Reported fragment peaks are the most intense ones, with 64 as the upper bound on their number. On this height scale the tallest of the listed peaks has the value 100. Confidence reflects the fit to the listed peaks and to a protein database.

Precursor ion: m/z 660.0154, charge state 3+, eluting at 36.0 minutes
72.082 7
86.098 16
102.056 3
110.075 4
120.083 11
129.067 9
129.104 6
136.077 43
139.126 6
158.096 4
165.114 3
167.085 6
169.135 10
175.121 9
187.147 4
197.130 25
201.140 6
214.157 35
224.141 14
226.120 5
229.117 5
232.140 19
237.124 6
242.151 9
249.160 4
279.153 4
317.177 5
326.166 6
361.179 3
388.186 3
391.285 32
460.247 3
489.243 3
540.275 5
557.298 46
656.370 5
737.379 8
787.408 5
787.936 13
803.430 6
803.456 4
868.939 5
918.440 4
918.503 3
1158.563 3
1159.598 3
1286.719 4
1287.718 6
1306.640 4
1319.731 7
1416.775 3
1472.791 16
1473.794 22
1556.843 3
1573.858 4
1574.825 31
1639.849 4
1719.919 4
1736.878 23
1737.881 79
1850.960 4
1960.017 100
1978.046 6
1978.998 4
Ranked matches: {"QIYTGEVLRDFVPVEGR": "near certain"}
Chemical formula: C89H140N24O27
Explained intensity: 44%
Backbone bonds with an ion: 11 of 16
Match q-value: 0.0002
Observed mass: 1977.024 Da
Order not fixed by the main ion series: Q1-I2, G5-E6, V7-D10
Explained peaks: 175.121 (y1) | 232.140 (y2) | 361.179 (y3) | 460.247 (y4) | 557.298 (y5) | 279.153 (y5++) | 656.370 (y6) | 803.430 (y7) | 1286.719 (y11) | 1472.791 (y13) | 1573.858 (y14) | 787.408 (y14++) | 1736.878 (y15) | 868.939 (y15++) | 242.151 (b2) | 540.275 (y5-NH3) | 224.141 (b2-H2O) | 388.186 (b3-NH3) | 489.243 (b4-NH3) | 1158.563 (b10-NH3) | 214.157 (a2) | 326.166 (int PVE) | 72.082 (V immonium) | 86.098 (L/I immonium) | 120.083 (F immonium) | 136.077 (Y immonium) | 1287.718 (y11 isotope) | 1473.794 (y13 isotope)

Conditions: Sample origin: Streptomyces globisporus. Experimental condition: material: mycelium; setting: rhizosphere isolate of wild medicinal plants; medium: ISP-4 broth; time: 3 days growth; extract: intracellular proteins, tryptic digest. The digest was prepared with trypsin. MS instrument: TripleTOF 5600.